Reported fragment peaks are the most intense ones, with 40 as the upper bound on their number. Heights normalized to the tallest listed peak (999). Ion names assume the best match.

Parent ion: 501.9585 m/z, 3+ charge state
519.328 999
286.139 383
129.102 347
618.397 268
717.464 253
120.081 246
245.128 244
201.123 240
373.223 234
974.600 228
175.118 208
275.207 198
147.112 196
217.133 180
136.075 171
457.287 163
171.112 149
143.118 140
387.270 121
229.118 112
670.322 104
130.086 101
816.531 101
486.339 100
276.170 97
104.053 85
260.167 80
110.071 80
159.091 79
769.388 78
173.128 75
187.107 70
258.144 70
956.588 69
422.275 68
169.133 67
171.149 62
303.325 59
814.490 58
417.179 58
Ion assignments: [(147.112, "y1 +K"), (275.207, "y2 +K"), (422.275, "y3 +F"), (519.328, "y4 +P"), (260.167, "y4++"), (618.397, "y5 +V"), (717.464, "y6 +V"), (816.531, "y7 +V"), (974.600, "y9 +GT"), (171.112, "b2 +IG"), (286.139, "b3 +D"), (129.102, "y1-H2O"), (130.086, "y1-NH3"), (956.588, "y9-H2O"), (670.322, "b7-H2O"), (769.388, "b8-H2O"), (143.118, "a2"), (258.144, "a3"), (173.128, "int TV-CO"), (201.123, "int TV"), (217.133, "int PF-CO"), (229.118, "int DL"), (245.128, "int PF"), (276.170, "int FK"), (373.223, "int PFK"), (417.179, "int GDLM"), (104.053, "Imm-M"), (120.081, "Imm-F")]
Leading candidate: IGDLMGTVVVPFKK
Reliability: very strong
Molecular formula: C70H118N16O18S | Precursor mass error: +0.4 ppm | Cleavages seen: 10 of 13 | Neutral mass: 1502.854 Da | Residues the ladder does not order: I1-G2, L4-M5, G6-T7

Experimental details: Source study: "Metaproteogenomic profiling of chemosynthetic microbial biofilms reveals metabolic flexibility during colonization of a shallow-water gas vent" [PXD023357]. Sample conditions: organism: microbial mat metagenome (Epsilon- and Gammaproteobacteria); material: filamentous microbial biofilm; setting: shallow-water marine gas vent, about 3 m depth; extract: total protein, Laemmli buffer and urea, in-gel trypsin digest; method: label-free nanoLC-MS/MS, C18, Q Exactive HF, data-dependent acquisition. The peptides come from proteins digested with trypsin.